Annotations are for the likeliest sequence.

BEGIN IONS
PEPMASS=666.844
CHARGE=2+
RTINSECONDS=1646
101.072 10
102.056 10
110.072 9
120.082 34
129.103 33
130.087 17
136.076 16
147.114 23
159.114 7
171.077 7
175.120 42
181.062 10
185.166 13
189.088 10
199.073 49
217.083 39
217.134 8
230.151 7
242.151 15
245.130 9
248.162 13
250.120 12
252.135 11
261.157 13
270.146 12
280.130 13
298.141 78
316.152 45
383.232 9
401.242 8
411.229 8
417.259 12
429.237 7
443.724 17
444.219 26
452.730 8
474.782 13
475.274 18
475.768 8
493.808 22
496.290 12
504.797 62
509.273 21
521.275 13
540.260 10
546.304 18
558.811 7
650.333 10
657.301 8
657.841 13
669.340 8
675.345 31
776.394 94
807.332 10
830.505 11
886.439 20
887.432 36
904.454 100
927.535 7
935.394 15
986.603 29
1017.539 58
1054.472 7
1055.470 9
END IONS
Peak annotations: 175.120 [y1 +R], 417.259 [y3 +NK], 546.304 [y4 +E], 675.345 [y5 +E], 776.394 [y6 +T], 904.454 [y7 +Q], 452.730 [y7++], 1017.539 [y8 +I], 509.273 [y8++], 558.811 [y9++ +V], 217.083 [b2 +ES], 316.152 [b3 +V], 429.237 [b4 +I], 886.439 [y7-H2O], 887.432 [y7-NH3], 443.724 [y7-H2O++], 444.219 [y7-NH3++], 199.073 [b2-H2O], 298.141 [b3-H2O], 411.229 [b4-H2O], 102.056 [a1], 189.088 [a2], 401.242 [a4], 657.841 [parent-H2O++], 242.151 [internal IQ], 101.072 [imm(Q)]
Hits:
  ESVIQTEENKR, 99%
Modified residues: none; Formula: C54H93N17O22; Monoisotopic mass: 1331.6681 Da; Intensity explained: 59%; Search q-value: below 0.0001; Protein match: Mitochondrial 37S ribosomal protein MRPS28 (CAALFM_CR01370CA, A0A1D8PRY0); Location: 143-153; Observed mass: 1331.673 Da

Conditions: The sample comes from Candida albicans. Experimental condition: material: isolated mitochondria; extract: FASP trypsin digest. The proteins were cleaved with trypsin. Spectra were recorded on LTQ Orbitrap Elite using HCD fragmentation.